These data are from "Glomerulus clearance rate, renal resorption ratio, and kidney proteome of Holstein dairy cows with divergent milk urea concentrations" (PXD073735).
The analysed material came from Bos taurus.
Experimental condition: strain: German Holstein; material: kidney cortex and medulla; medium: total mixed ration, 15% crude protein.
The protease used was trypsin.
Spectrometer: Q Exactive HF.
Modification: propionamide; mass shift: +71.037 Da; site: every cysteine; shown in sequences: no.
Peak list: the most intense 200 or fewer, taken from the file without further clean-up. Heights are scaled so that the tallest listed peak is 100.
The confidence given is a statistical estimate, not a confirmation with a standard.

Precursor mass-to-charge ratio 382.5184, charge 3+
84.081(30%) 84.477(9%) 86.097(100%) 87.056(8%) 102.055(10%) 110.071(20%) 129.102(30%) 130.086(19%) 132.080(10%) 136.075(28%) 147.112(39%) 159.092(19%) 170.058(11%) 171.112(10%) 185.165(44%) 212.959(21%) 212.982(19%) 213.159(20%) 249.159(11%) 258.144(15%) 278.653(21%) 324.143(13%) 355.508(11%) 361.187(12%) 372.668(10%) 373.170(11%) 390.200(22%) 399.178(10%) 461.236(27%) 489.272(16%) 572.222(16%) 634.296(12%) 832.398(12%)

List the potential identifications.
- WHTM(ox)LANEK (prob. 0.99)

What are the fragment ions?
84.081: immonium K-17
86.097: immonium L/I
87.056: immonium N
102.055: immonium E
110.071: immonium H
129.102: y1-18
130.086: y1-17
147.112: y1
159.092: immonium W
258.144: y2-18
278.653: y5-18^2+
324.143: b2
361.187: y6^2+
373.170: y3-17
390.200: y3
461.236: y4
572.222: b4

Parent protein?
SPRY domain-containing protein 4 (SPRYD4, A0AAA9TJJ2), residues 131 to 139.